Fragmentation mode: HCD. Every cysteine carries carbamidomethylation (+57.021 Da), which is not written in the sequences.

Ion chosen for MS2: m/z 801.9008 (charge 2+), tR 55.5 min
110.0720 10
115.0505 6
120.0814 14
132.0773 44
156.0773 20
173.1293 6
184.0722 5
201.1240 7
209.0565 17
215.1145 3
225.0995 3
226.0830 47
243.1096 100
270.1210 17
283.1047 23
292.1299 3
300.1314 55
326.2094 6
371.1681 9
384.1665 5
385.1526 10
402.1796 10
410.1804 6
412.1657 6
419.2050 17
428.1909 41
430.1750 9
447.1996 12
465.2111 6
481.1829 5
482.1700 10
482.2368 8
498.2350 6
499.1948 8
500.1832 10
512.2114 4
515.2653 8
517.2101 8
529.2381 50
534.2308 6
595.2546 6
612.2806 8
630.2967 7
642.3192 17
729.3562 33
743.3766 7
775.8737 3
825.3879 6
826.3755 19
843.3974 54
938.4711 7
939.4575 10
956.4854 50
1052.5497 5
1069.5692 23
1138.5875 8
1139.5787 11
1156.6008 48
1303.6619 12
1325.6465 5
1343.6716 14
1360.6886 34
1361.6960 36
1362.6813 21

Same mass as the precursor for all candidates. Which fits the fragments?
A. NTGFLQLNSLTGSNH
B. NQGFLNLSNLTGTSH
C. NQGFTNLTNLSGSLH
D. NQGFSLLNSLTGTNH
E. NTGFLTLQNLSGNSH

Candidate D, NQGFSLLNSLTGTNH. Matching b and y ions: 2 for A, 8 for B, 7 for C, 17 for D and 3 for E.

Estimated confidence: 0.99
Labelled peaks: 156.08: y1 | 270.12: y2 | 371.17: y3 | 428.19: y4 | 529.24: y5 | 642.32: y6 | 729.36: y7 | 843.40: y8 | 956.49: y9 | 1069.57: y10 | 1156.60: y11 | 1303.66: y12 | 1360.69: y13 | 243.11: b2 | 300.13: b3 | 447.20: b4 | 534.23: b5 | 410.18: y4-H2O | 512.21: y5-NH3 | 825.39: y8-H2O | 826.38: y8-NH3 | 938.47: y9-H2O | 939.46: y9-NH3 | 1052.55: y10-NH3 | 1138.59: y11-H2O | 1139.58: y11-NH3 | 1343.67: y13-NH3 | 225.10: b2-H2O | 226.08: b2-NH3 | 283.10: b3-NH3 | 430.18: b4-NH3 | 517.21: b5-NH3 | 630.30: b6-NH3 | 743.38: b7-NH3 | 215.11: a2 | 419.21: a4 | 173.13: internal SL-CO | 201.12: internal SL | 292.13: internal GFS | 110.07: imm(H) | 120.08: imm(F) | 1361.70: y13 M+1